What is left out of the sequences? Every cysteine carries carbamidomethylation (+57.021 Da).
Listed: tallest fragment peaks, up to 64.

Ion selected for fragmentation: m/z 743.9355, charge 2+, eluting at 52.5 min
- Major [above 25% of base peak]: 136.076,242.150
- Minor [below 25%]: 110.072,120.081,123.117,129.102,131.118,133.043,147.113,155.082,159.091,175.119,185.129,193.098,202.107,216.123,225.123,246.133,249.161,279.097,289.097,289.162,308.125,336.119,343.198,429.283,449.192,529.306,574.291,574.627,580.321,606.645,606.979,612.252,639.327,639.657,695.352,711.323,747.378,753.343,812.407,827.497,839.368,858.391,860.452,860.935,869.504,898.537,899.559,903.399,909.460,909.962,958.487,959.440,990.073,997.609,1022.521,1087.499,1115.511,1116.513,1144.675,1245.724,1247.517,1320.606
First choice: IQTFVAGIVEGPKK, high
Calculated monoisotopic mass: 1485.8555 Da
Intensity explained: 20%
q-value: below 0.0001
Protein: Uncharacterized protein (Esi_0046_0111, D7G1Z4)
Protein positions: 279-292
What each peak is: b2 at 242.150; y1-H2O at 129.102; imm F at 120.081; y12 at 1245.724; y9 at 898.537; y8 at 827.497; y10 at 997.609; y11 at 1144.675; b3 at 343.198; y4 at 429.283; y1 at 147.113; b2-NH3 at 225.123

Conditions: The sample analysed here came from Ectocarpus siliculosus. The enzyme used for digestion was trypsin. The peptide ions were fragmented by HCD; the mass spectrometer was Q Exactive HF-X.